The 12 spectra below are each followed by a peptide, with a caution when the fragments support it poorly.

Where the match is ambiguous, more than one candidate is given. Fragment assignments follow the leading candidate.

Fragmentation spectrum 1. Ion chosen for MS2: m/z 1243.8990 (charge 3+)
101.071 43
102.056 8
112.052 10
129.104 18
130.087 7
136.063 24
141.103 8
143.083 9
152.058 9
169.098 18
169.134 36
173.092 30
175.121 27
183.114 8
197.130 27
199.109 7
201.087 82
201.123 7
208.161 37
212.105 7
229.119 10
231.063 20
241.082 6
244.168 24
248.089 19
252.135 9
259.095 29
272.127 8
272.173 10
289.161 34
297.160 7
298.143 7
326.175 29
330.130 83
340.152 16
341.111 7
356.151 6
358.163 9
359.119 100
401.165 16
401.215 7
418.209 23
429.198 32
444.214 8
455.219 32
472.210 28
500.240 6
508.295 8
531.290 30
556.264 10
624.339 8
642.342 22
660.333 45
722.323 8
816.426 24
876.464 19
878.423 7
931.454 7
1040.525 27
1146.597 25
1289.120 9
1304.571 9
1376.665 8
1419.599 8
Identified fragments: 244.17 -> y(2) | 642.34 -> y(6) | 1040.53 -> y(10) | 201.09 -> b(2) | 330.13 -> b(3) | 429.20 -> b(4) | 500.24 -> b(5) | 129.10 -> y(1)-H2O | 130.09 -> y(1)-NH3 | 229.12 -> y(4)-NH3(2+) | 624.34 -> y(6)-H2O | 1289.12 -> y(25)-H3PO4(2+) | 173.09 -> a(2) | 340.15 -> internal EEV-H2O | 358.16 -> internal EEV | 556.26 -> internal PVEET | 102.06 -> E immonium
Candidates: {"AEEVAPVEETPATEEPAAKEEATET(ph)PAETPAETPK": "40%", "AEEVAPVEETPATEEPAAKEEAT(ph)ETPAETPAETPK": "10%"}
The fragments leave the site open.

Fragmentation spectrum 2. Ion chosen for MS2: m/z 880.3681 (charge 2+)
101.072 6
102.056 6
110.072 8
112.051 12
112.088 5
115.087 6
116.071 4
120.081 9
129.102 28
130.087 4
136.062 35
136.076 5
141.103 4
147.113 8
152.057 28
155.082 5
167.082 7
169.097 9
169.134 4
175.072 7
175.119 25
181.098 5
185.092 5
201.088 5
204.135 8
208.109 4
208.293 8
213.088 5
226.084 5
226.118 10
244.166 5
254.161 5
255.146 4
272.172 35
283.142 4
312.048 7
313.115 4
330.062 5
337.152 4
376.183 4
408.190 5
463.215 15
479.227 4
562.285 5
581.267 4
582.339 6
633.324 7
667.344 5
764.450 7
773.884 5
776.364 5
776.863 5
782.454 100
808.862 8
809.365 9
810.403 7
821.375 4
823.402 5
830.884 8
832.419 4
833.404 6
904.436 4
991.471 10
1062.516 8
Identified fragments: nothing assigned
Candidates: unassigned

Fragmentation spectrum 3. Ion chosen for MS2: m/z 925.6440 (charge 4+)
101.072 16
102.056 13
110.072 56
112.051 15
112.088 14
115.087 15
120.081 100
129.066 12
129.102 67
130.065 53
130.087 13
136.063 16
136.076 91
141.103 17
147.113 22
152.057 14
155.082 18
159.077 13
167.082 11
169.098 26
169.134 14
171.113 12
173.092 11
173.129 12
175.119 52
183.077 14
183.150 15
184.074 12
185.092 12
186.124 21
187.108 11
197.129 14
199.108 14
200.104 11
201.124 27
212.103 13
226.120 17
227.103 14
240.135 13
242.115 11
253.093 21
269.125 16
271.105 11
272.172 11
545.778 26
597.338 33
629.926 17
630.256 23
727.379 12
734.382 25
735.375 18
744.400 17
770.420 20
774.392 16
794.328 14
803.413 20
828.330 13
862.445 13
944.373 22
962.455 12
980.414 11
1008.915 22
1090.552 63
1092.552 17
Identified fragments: nothing assigned
Candidates: no confident match

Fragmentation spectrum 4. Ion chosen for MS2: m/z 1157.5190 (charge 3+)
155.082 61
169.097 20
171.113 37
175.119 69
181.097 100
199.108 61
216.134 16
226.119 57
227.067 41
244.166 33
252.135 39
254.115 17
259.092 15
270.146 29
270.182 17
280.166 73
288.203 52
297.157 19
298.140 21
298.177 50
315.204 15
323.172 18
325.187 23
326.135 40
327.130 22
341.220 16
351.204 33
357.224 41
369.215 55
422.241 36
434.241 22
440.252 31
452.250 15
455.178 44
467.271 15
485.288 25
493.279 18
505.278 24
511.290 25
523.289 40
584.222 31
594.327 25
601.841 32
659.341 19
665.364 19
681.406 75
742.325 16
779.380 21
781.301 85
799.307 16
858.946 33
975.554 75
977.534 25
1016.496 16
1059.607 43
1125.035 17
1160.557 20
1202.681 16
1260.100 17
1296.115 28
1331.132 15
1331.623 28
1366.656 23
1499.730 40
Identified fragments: nothing assigned
Candidates: no reliable match

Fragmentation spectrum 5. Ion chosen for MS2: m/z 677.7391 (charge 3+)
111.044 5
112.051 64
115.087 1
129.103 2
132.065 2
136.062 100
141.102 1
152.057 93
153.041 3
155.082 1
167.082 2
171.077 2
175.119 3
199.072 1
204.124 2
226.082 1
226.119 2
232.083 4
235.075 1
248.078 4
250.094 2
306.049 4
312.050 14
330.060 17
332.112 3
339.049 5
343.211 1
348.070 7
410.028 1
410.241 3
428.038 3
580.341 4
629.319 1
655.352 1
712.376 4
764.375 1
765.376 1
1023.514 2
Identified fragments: nothing assigned
Candidates: not identified

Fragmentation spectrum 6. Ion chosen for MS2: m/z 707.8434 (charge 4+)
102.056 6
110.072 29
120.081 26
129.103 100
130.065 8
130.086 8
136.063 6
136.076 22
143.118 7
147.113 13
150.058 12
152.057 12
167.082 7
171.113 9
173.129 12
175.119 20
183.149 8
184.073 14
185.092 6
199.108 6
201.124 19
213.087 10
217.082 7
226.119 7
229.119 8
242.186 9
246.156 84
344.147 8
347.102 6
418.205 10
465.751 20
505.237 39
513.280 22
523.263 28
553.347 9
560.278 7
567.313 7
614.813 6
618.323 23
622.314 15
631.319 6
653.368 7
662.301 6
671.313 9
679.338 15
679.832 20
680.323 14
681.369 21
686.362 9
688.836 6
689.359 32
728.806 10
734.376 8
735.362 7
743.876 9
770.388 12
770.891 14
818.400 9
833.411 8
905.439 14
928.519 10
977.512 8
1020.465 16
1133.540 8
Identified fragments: nothing assigned
Candidates: none found

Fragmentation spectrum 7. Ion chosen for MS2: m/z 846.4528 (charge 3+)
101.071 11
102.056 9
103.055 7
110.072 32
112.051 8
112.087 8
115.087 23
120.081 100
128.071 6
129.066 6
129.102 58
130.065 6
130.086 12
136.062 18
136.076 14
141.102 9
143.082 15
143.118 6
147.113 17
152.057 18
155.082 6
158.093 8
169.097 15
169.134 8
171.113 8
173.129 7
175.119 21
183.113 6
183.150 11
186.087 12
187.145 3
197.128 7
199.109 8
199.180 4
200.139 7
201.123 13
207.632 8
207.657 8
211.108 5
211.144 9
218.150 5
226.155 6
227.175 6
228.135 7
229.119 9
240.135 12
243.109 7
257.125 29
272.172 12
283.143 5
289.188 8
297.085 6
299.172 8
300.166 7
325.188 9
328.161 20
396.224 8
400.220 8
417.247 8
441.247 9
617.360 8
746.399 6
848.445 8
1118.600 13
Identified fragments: nothing assigned
Candidates: unassigned

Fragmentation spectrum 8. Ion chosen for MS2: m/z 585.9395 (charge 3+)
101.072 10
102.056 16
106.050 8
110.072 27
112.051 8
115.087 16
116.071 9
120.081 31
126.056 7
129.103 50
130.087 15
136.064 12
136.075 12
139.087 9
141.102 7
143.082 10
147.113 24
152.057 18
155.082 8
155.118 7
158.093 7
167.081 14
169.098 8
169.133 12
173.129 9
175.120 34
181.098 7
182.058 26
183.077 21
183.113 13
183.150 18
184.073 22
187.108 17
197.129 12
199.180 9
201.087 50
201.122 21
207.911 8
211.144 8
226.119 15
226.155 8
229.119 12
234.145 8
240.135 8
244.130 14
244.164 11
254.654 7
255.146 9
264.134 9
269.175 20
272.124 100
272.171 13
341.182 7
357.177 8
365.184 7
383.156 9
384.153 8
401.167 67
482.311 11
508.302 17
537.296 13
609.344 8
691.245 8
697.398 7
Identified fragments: nothing assigned
Candidates: unknown

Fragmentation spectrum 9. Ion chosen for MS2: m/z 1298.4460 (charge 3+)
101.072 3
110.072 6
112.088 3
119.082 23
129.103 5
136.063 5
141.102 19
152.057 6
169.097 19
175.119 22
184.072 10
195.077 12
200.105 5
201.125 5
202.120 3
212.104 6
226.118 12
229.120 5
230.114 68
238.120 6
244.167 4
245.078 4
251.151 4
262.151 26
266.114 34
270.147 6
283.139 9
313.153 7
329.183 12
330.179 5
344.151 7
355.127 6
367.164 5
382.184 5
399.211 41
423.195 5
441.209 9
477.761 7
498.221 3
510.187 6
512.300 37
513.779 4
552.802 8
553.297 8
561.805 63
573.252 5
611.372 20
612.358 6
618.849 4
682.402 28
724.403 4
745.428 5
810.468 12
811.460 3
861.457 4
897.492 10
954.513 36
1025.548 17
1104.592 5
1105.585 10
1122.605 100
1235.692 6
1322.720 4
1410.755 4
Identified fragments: nothing assigned
Candidates: not identified

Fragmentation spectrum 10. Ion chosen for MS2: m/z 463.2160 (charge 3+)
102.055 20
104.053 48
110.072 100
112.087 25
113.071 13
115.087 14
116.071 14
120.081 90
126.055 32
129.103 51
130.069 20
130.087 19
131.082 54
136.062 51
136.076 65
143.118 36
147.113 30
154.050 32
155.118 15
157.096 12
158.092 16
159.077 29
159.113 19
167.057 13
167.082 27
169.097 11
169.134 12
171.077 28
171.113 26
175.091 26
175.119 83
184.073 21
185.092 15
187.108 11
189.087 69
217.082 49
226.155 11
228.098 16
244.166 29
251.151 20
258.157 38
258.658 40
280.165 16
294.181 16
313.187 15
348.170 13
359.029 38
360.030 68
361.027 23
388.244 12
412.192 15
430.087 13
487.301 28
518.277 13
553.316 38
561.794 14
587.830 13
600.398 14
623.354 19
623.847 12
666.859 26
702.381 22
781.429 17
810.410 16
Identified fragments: nothing assigned
Candidates: unidentified

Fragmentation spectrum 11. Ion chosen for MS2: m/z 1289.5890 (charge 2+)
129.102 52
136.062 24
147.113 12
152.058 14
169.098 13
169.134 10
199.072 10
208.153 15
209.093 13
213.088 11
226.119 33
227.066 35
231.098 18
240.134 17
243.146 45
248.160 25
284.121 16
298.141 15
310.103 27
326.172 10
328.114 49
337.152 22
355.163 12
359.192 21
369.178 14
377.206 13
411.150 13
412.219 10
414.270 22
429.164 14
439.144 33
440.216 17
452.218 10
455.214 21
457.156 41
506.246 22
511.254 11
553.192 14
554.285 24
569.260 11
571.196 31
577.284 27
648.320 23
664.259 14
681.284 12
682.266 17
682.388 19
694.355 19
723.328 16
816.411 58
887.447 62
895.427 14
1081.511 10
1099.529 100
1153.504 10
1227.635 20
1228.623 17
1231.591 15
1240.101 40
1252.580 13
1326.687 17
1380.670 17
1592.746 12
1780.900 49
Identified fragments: nothing assigned
Candidates: no peptide assigned

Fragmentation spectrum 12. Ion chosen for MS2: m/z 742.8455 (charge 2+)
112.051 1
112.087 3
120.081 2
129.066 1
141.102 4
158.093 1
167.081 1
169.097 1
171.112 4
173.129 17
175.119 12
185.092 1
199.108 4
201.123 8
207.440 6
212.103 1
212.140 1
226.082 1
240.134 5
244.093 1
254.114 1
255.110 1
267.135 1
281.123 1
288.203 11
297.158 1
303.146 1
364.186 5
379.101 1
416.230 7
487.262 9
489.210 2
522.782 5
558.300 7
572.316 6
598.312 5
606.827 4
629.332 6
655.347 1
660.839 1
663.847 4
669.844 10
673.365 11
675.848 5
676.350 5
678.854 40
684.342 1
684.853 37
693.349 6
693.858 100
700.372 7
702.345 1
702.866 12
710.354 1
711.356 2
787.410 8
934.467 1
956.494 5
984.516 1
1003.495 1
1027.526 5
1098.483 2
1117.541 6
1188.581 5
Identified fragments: nothing assigned
Candidates: no confident match

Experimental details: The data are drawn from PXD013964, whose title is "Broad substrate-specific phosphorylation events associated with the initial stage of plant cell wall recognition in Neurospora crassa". Source organism: Neurospora crassa. Digestion protease: trypsin. Run on Q Exactive.